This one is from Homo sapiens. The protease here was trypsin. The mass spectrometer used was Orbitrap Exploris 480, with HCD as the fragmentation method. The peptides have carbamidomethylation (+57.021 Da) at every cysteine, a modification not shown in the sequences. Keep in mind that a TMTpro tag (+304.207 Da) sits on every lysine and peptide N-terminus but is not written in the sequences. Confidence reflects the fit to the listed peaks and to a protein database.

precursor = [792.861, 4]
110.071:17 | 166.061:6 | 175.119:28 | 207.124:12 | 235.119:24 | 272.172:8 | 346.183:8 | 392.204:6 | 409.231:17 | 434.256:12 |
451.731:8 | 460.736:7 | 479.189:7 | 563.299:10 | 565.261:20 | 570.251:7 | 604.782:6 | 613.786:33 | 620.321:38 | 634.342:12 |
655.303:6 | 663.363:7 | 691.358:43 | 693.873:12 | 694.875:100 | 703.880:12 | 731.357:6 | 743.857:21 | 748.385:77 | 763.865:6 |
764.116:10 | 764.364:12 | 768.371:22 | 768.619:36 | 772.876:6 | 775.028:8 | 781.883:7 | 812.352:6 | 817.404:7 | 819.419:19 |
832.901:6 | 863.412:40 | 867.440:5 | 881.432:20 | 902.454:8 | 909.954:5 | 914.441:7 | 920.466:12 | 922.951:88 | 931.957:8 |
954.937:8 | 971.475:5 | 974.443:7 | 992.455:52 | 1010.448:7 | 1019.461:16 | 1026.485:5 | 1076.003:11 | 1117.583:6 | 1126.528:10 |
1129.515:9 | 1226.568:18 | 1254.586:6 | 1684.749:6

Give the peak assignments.
y1 +R	175.119
y3 +PH	409.231
y5 +PQ	634.342
y6++ +G	346.183
y7 +G	748.385
y8 +D	863.412
y9 +E	992.455
y10 +H	1129.515
y10++	565.261
y11 +P	1226.568
y11++	613.786
b1 +E	434.256
b2 +E	563.299
b3 +G	620.321
b4 +A	691.358
b5 +Q	819.419
b6 +T	920.466
b11++	781.883
b12++ +A	817.404
b13++ +Q	881.432
y3-NH3	392.204
y7-NH3	731.357
y9-H2O	974.443
y11-H2O++	604.782
y12-H3PO4++	655.303
y15-H3PO4++	832.901
y17-H3PO4++	954.937
y18-H3PO4++	1019.461
y19-H3PO4++	1076.003
y20-H3PO4++	1126.528
y23-H3PO4++	1254.586
b6-H2O	902.454
b11-H2O++	772.876
b14-H3PO4++	922.951
b15-H3PO4++	971.475
a4	663.363
precursor-H3PO4++++	768.371
int PH-CO	207.124
int PH	235.119
int PHED	479.189
H immonium	110.071
precursor-H3PO4++++ isotope	768.619

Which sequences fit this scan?
- EEGAQTLEEDRAQT(+79.97)PHEDGGPQPHR (99%)

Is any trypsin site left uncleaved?
1 found, after R11.